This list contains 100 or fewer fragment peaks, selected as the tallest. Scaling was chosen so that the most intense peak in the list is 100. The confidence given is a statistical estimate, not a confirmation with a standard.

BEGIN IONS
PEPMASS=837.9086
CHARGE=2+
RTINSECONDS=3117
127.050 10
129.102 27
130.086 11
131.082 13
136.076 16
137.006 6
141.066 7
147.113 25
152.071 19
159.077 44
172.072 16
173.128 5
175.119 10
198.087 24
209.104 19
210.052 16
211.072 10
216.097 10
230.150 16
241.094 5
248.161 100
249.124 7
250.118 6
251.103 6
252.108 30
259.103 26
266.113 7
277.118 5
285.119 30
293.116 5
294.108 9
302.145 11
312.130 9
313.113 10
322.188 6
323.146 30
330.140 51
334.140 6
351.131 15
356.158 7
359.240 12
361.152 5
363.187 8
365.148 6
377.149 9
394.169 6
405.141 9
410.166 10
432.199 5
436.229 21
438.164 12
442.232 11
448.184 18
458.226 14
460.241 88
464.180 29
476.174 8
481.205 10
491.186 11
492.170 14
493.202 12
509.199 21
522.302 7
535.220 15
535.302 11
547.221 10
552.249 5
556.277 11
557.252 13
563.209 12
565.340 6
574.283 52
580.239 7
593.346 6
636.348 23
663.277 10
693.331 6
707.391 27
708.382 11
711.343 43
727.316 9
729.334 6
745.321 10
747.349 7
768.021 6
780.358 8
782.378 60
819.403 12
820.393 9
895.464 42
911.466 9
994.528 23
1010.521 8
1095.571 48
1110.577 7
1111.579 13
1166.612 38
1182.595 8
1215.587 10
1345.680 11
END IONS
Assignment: unidentified

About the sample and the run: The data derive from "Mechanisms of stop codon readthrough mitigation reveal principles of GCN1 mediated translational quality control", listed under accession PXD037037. Organisms in this study: Caenorhabditis elegans and Homo sapiens. Digest: trypsin. How were the spectra acquired? On Q Exactive HF, using HCD.